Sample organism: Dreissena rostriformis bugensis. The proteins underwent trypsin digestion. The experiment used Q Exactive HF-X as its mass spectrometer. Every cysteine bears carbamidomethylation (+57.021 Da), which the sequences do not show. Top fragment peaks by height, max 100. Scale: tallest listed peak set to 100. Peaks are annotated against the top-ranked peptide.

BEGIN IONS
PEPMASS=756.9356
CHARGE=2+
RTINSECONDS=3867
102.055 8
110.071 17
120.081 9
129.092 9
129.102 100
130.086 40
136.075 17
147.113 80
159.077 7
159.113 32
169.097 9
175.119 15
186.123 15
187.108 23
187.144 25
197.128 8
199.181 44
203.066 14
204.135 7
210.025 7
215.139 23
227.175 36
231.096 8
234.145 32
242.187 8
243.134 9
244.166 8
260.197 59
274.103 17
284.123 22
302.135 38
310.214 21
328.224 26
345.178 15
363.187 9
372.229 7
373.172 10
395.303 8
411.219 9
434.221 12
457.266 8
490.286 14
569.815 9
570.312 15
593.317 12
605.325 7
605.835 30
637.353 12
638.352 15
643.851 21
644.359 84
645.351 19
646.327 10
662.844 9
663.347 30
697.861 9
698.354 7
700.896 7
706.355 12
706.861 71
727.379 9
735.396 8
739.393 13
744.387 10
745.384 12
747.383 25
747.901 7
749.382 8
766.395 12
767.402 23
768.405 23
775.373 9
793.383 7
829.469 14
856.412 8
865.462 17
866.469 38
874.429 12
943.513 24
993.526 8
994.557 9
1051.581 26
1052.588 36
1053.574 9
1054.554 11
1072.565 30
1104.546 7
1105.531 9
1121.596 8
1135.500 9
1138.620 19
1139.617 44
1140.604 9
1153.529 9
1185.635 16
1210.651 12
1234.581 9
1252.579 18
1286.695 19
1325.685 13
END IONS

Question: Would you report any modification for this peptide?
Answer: No, none to report.

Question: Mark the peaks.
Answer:
102.055,immonium E
129.102,y1-H2O
130.086,y1-NH3
147.113,y1
199.181,a2
227.175,b2
234.145,y2
310.214,b3-H2O
328.224,b3
345.178,y3-H2O
363.187,y3
434.221,y4
457.266,int(LTLE)
593.317,y11++
643.851,y12++
644.359,y6
829.469,y8
943.513,y9
1054.554,y10-H2O
1072.565,y10
1185.635,y11
1286.695,y12

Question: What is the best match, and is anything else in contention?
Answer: ILTLENGKPLAESK
P(correct): 0.99
Another precursor seems to contribute: VSDASGKVEFTELK (2+), giving b2 187.108, y2 260.197, b3 302.135, b4 373.172, y4 490.286, y5 637.353, b8 744.387, y6 766.395, y7 865.462